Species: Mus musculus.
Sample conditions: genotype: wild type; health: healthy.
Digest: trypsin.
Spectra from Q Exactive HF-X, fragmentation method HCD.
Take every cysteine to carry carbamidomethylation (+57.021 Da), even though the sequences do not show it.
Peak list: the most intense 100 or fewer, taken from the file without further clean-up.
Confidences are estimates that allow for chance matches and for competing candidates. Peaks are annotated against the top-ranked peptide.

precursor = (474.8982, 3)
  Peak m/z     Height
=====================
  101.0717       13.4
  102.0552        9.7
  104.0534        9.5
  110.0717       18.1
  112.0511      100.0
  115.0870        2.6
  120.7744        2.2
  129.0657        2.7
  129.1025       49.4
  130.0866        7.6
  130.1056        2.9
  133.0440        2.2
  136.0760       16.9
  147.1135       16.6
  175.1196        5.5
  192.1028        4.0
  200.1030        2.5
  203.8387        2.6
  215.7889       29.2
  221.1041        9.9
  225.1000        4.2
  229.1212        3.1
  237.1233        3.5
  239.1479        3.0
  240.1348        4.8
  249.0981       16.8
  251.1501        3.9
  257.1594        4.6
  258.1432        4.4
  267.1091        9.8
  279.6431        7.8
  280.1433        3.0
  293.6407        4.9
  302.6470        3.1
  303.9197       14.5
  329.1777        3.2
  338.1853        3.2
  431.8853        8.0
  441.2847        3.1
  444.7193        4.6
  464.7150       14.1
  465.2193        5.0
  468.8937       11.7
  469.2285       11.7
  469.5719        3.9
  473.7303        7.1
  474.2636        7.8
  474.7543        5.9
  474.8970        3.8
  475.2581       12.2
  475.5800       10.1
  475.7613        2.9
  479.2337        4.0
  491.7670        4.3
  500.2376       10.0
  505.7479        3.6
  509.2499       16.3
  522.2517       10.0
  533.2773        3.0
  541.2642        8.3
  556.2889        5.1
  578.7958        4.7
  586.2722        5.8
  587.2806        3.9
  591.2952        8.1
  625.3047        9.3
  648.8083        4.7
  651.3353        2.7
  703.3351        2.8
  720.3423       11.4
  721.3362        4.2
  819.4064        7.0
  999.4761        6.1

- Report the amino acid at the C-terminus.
  Lysine, written K.

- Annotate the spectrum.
  147.1135 y1 +K | 591.2952 y5 | 720.3423 y6 +E | 819.4064 y7 +V | 522.2517 y9^2+ +SH | 578.7958 y10^2+ +I | 431.8853 y11^3+ +H | 267.1091 b2 +EH | 302.6470 b5^2+ +ISH | 129.1025 y1-H2O | 130.0866 y1-NH3 | 258.1432 y2-NH3 | 249.0981 b2-H2O | 586.2722 b5-H2O | 293.6407 b5-H2O^2+ | 464.7150 b8-H2O^2+ | 999.4761 b9-H2O | 500.2376 b9-H2O^2+ | 102.0552 a1 | 468.8937 precursor-H2O^3+ | 469.2285 precursor-NH3^3+ | 474.8970 precursor^3+ | 338.1853 int(HIS) | 101.0717 imm. Q | 104.0534 imm. M | 110.0717 imm. H | 130.1056 y1-H2O isotope | 465.2193 b8-H2O^2+ isotope | 587.2806 b5-H2O isotope

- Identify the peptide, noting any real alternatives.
  1) EHISHVENAMQK (very strong)